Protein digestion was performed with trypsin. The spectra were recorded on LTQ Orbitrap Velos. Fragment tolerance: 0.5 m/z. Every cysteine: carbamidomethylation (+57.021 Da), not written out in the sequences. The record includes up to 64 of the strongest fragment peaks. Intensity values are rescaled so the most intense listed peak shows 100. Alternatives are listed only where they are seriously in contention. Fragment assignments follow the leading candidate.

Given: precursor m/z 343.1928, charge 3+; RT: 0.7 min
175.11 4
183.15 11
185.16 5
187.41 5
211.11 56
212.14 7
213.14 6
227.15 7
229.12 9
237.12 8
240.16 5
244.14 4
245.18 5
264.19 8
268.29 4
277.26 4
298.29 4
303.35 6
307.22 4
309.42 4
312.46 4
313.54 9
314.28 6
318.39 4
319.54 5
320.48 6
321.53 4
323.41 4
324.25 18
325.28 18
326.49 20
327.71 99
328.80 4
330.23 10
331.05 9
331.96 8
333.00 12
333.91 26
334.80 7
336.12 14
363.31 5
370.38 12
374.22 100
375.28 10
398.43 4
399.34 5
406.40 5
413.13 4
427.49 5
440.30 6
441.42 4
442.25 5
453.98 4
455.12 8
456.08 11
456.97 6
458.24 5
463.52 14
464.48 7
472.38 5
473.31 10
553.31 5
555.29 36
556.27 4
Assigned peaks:
175.11: y(1)+ +R
374.22: y(3)+ +AQ
473.31: y(4)+ +V
442.25: b(4)+
555.29: b(5)+ +I
327.71: b(6)++ +V
375.28: y(3)+ iso1
556.27: b(5)+ iso1
Proposed sequence: VPMNIVAQR
P(correct): 95%
Lower-ranked matches: none close
Modifications: none | Elemental formula: C44H78N14O12S | Calculated mass: 1026.5644 Da | Bonds covered: 4 of 8